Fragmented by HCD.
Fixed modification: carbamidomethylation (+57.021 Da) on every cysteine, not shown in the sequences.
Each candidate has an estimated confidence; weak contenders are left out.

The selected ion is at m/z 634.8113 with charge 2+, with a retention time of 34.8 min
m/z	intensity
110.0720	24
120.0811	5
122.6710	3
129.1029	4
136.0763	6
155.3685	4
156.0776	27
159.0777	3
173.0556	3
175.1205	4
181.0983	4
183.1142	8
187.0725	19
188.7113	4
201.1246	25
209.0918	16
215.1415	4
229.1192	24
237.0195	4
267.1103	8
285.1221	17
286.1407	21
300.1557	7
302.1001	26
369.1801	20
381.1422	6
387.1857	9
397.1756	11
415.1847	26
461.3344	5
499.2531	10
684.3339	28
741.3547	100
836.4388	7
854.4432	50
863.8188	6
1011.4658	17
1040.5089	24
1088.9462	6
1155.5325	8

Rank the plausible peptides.
LDGELGGQTLEH, 99%

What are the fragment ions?
- 741.3547: y(7)
- 854.4432: y(8)
- 684.3339: y(6)
- 156.0776: y(1)
- 415.1847: b(4)
- 302.1001: internal DGE
- 201.1246: a(2)
- 229.1192: b(2)
- 110.0720: immonium H
- 1040.5089: y(10)
- 286.1407: b(3)
- 187.0725: internal GE
- 285.1221: y(2)
- 397.1756: b(4)-H2O
- 499.2531: y(4)
- 387.1857: a(4)
- 267.1103: y(2)-H2O
- 1155.5325: y(11)
- 300.1557: internal GEL
- 215.1415: internal TL
- 173.0556: internal DG
- 159.0777: internal GE-CO